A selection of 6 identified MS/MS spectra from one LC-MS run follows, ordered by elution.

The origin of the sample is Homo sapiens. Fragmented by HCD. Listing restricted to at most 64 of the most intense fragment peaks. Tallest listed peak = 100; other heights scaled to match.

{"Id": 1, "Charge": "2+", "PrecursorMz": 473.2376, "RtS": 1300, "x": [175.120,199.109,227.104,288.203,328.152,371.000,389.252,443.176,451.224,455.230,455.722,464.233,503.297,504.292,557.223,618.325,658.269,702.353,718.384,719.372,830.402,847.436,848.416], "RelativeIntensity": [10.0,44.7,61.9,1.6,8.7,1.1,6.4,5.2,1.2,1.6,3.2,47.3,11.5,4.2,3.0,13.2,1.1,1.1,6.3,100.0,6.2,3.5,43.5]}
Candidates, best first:
- PETN[Deamidated]NTIR, 98%
Mods: deamidation on N4
Molecular formula: C38H64N12O16
Mass error: +4.6 ppm
Cleavages seen: 7 of 7
Protein match: Pre-mRNA-processing factor 39 (PRPF39, Q86UA1)
Order not fixed by the main ion series: none
Peak assignments:
mz,ion
719.372,y6
227.104,b2
464.233,parent-H2O^2
199.109,a2
848.416,y7
618.325,y5
503.297,y4
175.120,y1
328.152,b3
389.252,y3
830.402,y7-H2O
443.176,b4
557.223,b5
288.203,y2
658.269,b6

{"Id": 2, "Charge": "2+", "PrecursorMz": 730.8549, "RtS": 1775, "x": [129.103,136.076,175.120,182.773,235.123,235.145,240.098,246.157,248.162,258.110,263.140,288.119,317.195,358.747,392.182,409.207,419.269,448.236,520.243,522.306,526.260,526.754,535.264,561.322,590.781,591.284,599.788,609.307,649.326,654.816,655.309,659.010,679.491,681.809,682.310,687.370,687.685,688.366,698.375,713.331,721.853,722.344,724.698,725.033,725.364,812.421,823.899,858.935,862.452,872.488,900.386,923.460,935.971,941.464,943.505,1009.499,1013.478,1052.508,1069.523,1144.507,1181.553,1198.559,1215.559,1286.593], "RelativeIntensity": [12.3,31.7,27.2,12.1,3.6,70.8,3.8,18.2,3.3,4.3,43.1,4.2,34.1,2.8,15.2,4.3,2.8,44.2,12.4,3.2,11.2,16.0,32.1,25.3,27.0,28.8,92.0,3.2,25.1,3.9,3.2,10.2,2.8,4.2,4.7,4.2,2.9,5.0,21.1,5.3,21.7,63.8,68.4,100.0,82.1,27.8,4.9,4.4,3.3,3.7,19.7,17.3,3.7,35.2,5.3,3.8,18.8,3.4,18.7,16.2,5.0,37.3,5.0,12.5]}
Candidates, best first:
- YVEQENHLMAAR, 99%
Mods: none
Molecular formula: C62H97N19O20S
Mass error: +5.1 ppm
Cleavages seen: 11 of 11
Protein match: Pre-mRNA-processing factor 39 (PRPF39, Q86UA1)
Order not fixed by the main ion series: none
Peak assignments:
mz,ion
599.788,y10^2
235.145,a2
722.344,parent-NH3^2
448.236,y4
263.140,b2
1198.559,y10
941.464,y8
317.195,y3
535.264,y9^2
136.076,imm(Y)
591.284,y10-NH3^2
812.421,y7
175.120,y1
590.781,y10-H2O^2
561.322,y5
649.326,y11^2
721.853,parent-H2O^2
698.375,y6
900.386,b7
1013.478,b8
1069.523,y9
246.157,y2
923.460,y8-H2O
1144.507,b9
526.754,y9-NH3^2
392.182,b3
1286.593,b11
520.243,b4
526.260,y9-H2O^2
1215.559,b10
1181.553,y10-NH3
258.110,int(EQ)
240.098,int(EQ-H2O)
1052.508,y9-NH3

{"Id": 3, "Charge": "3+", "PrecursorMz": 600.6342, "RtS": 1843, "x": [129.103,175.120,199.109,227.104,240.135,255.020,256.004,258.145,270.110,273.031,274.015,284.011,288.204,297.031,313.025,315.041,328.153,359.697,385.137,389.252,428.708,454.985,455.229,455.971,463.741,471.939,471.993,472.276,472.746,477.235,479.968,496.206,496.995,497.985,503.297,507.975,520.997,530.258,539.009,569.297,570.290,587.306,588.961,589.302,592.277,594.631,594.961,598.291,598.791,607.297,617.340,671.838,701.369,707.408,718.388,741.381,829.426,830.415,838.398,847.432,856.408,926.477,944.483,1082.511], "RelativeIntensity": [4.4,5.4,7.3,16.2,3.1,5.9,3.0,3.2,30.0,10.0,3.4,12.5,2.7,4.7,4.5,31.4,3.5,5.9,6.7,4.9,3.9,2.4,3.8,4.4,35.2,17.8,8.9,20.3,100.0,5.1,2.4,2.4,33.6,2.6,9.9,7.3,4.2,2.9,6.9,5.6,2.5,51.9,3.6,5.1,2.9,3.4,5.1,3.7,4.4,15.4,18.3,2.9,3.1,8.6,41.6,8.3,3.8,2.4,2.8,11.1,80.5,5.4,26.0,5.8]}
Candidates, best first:
- KETLDPGDPETNNTIR, 99%
Mods: none
Molecular formula: C74H122N22O30
Mass error: +6.1 ppm
Cleavages seen: 12 of 15
Protein match: Pre-mRNA-processing factor 39 (PRPF39, Q86UA1)
Order not fixed by the main ion series: K1-E2, T3-L4, P6-G7
Peak assignments:
mz,ion
472.746,y8^2
856.408,b8
587.306,b5
718.388,y6
463.741,y8-H2O^2
270.110,int(DPG)
944.483,y8
472.276,b4
617.340,y5
227.104,int(PE)
607.297,y11^2
847.432,y7
503.297,y4
741.381,b7
199.109,int(PE-CO)
385.137,int(DPGD)
359.697,y6^2
1082.511,b10
569.297,b5-H2O
175.120,y1
926.477,y8-H2O
477.235,b9^2
594.961,parent-NH3^3
389.252,y3
598.791,y11-H2O^2 iso1
428.708,b8^2
829.426,y7-H2O
598.291,y11-H2O^2
328.153,int(PET)
594.631,parent-H2O^3
258.145,b2
240.135,b2-H2O
592.277,b11^2
530.258,y9^2
838.398,b8-H2O
288.204,y2
496.206,int(PGDPE)

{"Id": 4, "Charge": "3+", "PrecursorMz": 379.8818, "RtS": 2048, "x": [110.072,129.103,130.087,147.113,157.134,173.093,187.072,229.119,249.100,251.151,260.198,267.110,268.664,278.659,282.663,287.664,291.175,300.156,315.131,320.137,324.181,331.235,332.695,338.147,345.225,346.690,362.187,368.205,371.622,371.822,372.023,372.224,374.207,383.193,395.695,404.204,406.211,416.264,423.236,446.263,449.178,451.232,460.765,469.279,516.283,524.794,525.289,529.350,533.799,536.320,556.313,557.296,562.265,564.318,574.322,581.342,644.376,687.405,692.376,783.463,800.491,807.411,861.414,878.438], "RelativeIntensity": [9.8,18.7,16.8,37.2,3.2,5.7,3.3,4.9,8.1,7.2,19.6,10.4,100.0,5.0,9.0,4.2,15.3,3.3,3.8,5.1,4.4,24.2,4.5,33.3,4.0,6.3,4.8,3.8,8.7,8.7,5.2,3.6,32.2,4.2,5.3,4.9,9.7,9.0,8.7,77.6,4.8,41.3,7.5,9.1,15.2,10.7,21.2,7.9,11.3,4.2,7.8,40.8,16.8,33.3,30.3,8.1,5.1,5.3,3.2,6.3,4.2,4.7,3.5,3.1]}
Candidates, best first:
- AEHLLQDAIK, 99%
Mods: none
Molecular formula: C50H84N14O16
Mass error: +4.0 ppm
Cleavages seen: 9 of 9
Protein match: Pre-mRNA-processing factor 39 (PRPF39, Q86UA1)
Order not fixed by the main ion series: none
Peak assignments:
mz,ion
446.263,y4
451.232,b4
557.296,y5-NH3
147.113,y1
338.147,b3
564.318,b5
374.207,parent-NH3^3
574.322,y5
331.235,y3
525.289,y9-NH3^2
260.198,y2
129.103,y1-H2O
130.087,y1-NH3
533.799,y9^2
524.794,y9-H2O^2
267.110,int(EH)
110.072,imm(H)
469.279,y8^2
282.663,b5^2
423.236,a4
249.100,int(EH-H2O)
556.313,y5-H2O
460.765,y8-NH3^2
251.151,int(HL)
346.690,b6^2
783.463,y7-NH3
173.093,a2
395.695,b7-NH3^2
687.405,y6
320.137,b3-H2O
278.659,y5-H2O^2
404.204,b7^2
800.491,y7
536.320,a5
287.664,y5^2
315.131,int(QDA)
861.414,b8-NH3
187.072,int(DA)
300.156,int(DAI)
692.376,b6
878.438,b8

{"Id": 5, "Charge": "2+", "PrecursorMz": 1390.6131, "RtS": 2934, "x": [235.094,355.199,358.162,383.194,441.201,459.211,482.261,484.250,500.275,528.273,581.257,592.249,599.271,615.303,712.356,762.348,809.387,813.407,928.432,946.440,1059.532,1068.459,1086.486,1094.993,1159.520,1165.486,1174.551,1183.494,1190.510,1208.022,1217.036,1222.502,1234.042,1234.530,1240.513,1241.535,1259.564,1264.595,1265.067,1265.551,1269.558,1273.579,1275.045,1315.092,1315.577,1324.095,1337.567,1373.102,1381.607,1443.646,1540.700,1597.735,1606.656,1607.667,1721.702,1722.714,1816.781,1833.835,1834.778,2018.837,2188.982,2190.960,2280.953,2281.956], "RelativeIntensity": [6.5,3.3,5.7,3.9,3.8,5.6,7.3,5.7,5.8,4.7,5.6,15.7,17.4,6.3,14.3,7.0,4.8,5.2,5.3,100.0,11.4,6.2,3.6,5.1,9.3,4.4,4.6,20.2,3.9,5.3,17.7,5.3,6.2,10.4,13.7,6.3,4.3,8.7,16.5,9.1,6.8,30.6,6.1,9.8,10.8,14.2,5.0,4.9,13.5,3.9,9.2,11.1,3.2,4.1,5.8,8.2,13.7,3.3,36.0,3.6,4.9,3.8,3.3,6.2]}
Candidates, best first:
- ELASVN[Deamidated]GHSGDDGPPGDDLPSGIEDITD, 99%
Mods: deamidation on N6
Molecular formula: C114H174N30O51
Mass error: +6.2 ppm
Cleavages seen: 19 of 27
Protein match: Pre-mRNA-processing factor 39 (PRPF39, Q86UA1)
Order not fixed by the main ion series: E1-L2, G7-H8, S9-D11, P15-D17, P20-S21, G22-I23
Peak assignments:
mz,ion
946.440,y9
1834.778,b19
1273.579,b26^2
1183.494,b12
1217.036,b25^2
599.271,int(PSGIED)
1265.067,b26-NH3^2
592.249,y5
1324.095,b27^2
1816.781,b19-H2O
1240.513,b13
1381.607,parent-H2O^2
1059.532,y10
1597.735,y16
1315.577,b27-NH3^2
1315.092,b27-H2O^2
1159.520,b24^2
1540.700,y15
1722.714,b18 iso1
482.261,b5-H2O
762.348,y7
1269.558,y26^2
235.094,y2
615.303,b6
2281.956,y23 iso1
1068.459,b11
1234.042,y25^2
500.275,b5
1721.702,b18
358.162,int(IED)
459.211,int(EDIT)
1222.502,b13-H2O
1208.022,b25-H2O^2
928.432,y9-H2O
1094.993,b23^2
1337.567,b14
2188.982,b23
809.387,b8
1174.551,y11
1165.486,b12-H2O
1607.667,b17 iso1
1190.510,y24^2
1443.646,y14
383.194,b4-H2O
441.201,int(DDLP)
2018.837,b21
1086.486,b23-NH3^2
2280.953,y23
355.199,int(LPSG)
1606.656,b17

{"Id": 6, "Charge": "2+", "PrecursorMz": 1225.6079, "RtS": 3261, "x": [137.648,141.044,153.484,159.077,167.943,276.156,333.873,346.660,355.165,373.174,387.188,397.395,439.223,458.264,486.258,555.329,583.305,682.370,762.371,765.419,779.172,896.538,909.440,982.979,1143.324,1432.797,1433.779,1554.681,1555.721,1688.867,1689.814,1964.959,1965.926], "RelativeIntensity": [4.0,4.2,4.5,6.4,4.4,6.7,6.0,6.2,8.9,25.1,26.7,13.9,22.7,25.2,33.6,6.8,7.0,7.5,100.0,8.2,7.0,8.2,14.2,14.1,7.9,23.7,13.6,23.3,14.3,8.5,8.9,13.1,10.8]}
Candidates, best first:
- SAVDLPVTLTETEANFPPEYEK, 90%
Mods: none
Molecular formula: C110H168N24O39
Mass error: +4.6 ppm
Cleavages seen: 10 of 21
Protein match: Pre-mRNA-processing factor 39 (PRPF39, Q86UA1)
Order not fixed by the main ion series: S1-A2, V3-D4, T8-L9, T10-N15, P17-E19, E21-K22
Peak assignments:
mz,ion
762.371,y6
486.258,b5
458.264,a5
373.174,b4
1554.681,y13
439.223,y3
909.440,y7
982.979,y17^2
1964.959,y17
355.165,b4-H2O
1688.867,b16
765.419,b8-H2O
682.370,b7
583.305,b6
276.156,y2
159.077,b2